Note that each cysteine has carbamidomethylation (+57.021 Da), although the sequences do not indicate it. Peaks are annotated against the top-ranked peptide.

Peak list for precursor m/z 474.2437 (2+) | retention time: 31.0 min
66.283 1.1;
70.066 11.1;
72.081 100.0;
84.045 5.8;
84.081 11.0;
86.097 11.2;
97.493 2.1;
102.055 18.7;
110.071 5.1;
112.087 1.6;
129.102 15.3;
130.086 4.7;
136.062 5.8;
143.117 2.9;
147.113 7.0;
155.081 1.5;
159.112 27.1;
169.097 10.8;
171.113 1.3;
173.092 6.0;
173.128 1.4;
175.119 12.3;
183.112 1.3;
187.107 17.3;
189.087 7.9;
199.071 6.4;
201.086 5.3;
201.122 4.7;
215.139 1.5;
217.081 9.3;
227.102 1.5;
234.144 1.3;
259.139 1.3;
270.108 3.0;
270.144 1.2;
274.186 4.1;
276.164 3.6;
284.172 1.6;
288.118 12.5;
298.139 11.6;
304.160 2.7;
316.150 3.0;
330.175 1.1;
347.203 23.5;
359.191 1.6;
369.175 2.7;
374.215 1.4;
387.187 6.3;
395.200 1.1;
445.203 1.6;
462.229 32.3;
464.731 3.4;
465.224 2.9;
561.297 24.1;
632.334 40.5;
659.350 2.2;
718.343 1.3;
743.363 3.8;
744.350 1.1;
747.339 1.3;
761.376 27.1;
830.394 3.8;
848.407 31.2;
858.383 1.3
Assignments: 175.12 y1 +R | 276.16 y2 +T | 347.20 y3 +A | 462.23 y4 +D | 561.30 y5 +V | 632.33 y6 +A | 761.38 y7 +E | 848.41 y8 +S | 187.11 b2 +VS | 316.15 b3 +E | 387.19 b4 +A | 259.14 y2-NH3 | 330.18 y3-NH3 | 445.20 y4-NH3 | 743.36 y7-H2O | 744.35 y7-NH3 | 830.39 y8-H2O | 169.10 b2-H2O | 298.14 b3-H2O | 369.18 b4-H2O | 159.11 a2 | 359.19 a4 | 143.12 internal AV-CO | 155.08 internal AT-H2O | 171.11 internal AV | 173.09 internal AT | 189.09 internal SE-CO | 199.07 internal SE-H2O | 201.09 internal EA | 217.08 internal SE | 270.11 internal SEA-H2O | 288.12 internal SEA | 72.08 imm. V | 84.05 imm. E-H2O | 102.06 imm. E | 112.09 imm. R-NH3
Possible identities:
* VSEAVDATR: 99%
Modifications: none
Matched intensity: 81%
Order not fixed by the main ion series: none

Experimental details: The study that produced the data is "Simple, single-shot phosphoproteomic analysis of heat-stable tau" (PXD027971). The study's record names Macaca mulatta and Rattus norvegicus. Sample conditions: material: dorsolateral prefrontal cortex; time: 28.6 years of age; age group: aged; extract: heat-stable fraction, total lysate (unenriched). The peptides result from digestion with trypsin. Acquisition instrument: Q Exactive.